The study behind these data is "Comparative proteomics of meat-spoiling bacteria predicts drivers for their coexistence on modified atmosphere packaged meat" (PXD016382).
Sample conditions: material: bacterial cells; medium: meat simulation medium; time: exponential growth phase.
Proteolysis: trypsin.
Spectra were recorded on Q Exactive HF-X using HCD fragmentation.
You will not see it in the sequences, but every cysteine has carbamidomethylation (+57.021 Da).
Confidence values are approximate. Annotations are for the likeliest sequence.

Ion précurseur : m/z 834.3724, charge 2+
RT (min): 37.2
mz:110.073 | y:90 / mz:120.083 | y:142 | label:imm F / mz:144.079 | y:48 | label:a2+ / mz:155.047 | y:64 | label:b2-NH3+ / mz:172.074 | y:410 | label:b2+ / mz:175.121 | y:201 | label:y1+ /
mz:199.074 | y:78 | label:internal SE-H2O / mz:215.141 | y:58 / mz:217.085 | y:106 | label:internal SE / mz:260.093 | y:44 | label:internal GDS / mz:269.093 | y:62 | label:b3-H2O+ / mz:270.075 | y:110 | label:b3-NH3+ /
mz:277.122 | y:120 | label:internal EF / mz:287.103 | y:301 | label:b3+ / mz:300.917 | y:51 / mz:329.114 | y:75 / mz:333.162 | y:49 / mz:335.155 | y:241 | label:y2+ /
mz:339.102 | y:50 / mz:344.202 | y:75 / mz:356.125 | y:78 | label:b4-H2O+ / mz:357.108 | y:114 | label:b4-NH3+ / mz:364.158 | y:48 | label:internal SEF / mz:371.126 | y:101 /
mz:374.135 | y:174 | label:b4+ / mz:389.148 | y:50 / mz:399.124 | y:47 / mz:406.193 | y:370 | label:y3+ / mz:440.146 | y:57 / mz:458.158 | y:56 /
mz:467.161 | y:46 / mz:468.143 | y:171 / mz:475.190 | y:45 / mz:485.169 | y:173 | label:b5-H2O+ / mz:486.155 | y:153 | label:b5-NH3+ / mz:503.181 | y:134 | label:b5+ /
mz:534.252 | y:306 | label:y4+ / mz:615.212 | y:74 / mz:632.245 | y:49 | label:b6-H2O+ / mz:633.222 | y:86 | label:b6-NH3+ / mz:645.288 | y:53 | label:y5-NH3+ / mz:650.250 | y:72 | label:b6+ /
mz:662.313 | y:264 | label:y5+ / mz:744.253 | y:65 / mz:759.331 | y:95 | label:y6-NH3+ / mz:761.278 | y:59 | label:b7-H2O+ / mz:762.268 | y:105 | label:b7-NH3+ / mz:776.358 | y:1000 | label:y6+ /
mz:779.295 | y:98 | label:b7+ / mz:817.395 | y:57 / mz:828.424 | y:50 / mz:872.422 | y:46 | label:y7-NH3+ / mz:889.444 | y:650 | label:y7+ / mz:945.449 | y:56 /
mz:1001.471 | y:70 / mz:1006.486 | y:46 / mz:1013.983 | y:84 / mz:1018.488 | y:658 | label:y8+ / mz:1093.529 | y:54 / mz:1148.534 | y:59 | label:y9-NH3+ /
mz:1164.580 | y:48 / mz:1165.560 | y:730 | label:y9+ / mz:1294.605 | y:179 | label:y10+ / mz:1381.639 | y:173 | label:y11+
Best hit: NGDSEFEINQQACR (confident)
Mods: only the fixed ones
Formula: C66H102N22O27S
Precursor error: +17.8 ppm
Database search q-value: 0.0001
Precursor neutral mass: 1666.730 Da